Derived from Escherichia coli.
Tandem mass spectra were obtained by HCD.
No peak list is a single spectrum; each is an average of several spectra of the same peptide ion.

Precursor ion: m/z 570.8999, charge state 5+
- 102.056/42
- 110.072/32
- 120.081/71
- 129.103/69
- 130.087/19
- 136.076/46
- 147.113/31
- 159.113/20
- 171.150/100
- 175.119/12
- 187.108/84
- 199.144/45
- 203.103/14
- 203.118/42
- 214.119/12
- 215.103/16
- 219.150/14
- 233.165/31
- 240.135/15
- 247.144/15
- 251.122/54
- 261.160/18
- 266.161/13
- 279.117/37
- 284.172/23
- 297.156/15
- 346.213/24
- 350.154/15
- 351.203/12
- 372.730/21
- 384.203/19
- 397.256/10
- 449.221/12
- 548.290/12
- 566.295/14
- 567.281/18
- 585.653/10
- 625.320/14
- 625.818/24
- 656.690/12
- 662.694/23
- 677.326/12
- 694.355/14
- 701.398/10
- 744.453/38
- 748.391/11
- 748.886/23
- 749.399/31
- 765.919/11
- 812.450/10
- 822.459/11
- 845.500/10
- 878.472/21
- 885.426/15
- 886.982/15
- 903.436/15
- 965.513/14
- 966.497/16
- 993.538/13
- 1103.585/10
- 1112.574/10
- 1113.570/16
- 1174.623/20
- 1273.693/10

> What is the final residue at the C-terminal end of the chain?
Lysine [K].

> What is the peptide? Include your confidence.
VVFMASTEGGVEIEKVAEETPHLIHK 99%

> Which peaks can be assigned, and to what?
a2 = 171.150, imm. F = 120.081, y1-H2O = 129.103, int(FM-CO) = 251.122, b2 = 199.144, imm. E = 102.056, y6 = 744.453, int(FM) = 279.117, imm. H = 110.072, y1 = 147.113, b3 = 346.213, y18³⁺ = 662.694, y2 = 284.172, y15-NH3²⁺ = 878.472, y6²⁺ = 372.730, y10 = 1174.623, y1-NH3 = 130.087, int(FMA) = 350.154, int(VF) = 247.144, y15²⁺ = 886.982, int(VF-CO) = 219.150, y2-H2O = 266.161, y18²⁺ = 993.538, b5 = 548.290, int(VFMA) = 449.221, int(GGV) = 214.119, y13²⁺ = 765.919, y14²⁺ = 822.459, y12²⁺ = 701.398, y11 = 1273.693, y7 = 845.500, y9 = 1103.585, y3 = 397.256